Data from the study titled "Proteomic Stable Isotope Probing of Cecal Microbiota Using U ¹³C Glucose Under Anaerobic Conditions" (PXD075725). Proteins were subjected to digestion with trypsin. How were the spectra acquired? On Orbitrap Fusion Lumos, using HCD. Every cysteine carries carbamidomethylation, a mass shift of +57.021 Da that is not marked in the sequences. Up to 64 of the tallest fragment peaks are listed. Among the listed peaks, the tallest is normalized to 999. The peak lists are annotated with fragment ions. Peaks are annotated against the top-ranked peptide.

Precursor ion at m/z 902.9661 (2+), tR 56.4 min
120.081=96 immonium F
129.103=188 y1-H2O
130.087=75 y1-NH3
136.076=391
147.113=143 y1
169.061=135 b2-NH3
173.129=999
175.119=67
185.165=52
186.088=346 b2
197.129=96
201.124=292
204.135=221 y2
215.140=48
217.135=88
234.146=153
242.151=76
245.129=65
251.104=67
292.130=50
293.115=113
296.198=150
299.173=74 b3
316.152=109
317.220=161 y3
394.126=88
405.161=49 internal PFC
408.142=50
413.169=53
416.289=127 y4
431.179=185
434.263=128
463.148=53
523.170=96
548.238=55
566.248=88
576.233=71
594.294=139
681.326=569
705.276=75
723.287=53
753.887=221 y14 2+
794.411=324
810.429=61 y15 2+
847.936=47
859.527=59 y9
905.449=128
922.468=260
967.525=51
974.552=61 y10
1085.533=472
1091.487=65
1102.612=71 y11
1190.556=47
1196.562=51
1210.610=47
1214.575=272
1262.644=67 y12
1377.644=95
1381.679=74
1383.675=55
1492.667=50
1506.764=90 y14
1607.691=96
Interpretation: GQLPFCQDTGTAIVIGK [near certain]
Chemical formula: C79H129N21O25S
Monoisotopic mass: 1803.9189 Da
Precursor mass error: -0.7 ppm
Matched intensity: 25%
Cleavages seen: 10 of 16
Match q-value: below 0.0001
Observed mass: 1803.918 Da
Order taken from the database: G1-Q2, P4-F5, T9-I13